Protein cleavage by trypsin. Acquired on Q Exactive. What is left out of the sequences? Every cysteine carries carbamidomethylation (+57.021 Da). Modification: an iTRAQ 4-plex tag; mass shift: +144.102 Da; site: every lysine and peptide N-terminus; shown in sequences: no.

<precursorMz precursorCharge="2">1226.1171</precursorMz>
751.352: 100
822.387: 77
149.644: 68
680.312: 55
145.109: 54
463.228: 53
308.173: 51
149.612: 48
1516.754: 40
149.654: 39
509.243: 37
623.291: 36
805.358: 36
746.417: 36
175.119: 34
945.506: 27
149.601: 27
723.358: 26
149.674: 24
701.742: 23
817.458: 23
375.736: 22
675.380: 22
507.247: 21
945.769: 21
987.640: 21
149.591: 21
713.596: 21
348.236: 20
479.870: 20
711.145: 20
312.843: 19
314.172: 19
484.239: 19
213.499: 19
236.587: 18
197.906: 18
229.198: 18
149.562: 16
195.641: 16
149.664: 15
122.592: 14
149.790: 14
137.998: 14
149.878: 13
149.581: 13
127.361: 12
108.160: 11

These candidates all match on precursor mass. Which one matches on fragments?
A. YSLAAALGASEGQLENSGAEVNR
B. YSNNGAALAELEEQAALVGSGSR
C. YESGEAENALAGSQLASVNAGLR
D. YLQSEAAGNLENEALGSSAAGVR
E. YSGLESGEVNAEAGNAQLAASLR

B, peptide YSNNGAALAELEEQAALVGSGSR.

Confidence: very high
Annotation: 175.119 [y1+], 463.228 [y5+], 675.380 [y7+], 746.417 [y8+], 817.458 [y9+], 945.506 [y10+], 723.358 [y14++], 1516.754 [y15+], 308.173 [b1+], 509.243 [b3+], 623.291 [b4+], 680.312 [b5+], 751.352 [b6+], 822.387 [b7+], 805.358 [b7-NH3+], 314.172 [int(LAE)], 145.109 [tag ion]